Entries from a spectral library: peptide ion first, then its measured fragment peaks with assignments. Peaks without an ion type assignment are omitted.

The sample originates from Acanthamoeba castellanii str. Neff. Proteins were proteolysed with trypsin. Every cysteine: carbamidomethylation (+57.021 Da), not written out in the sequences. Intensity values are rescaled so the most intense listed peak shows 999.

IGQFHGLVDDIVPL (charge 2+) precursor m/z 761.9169
110.0719   33 imm. H
120.0813   52 imm. F
229.1550   999 y2
328.2239   27 y3
555.3009   12 a5
583.2960   60 b5
640.3211   14 b6
753.4070   60 b7
852.4782   77 b8
1082.5278   465 b10
1167.6113   58 a11
1195.6125   403 b11
1276.6698   31 b12-18
1294.6797   539 b12
How sure: near certain, 99%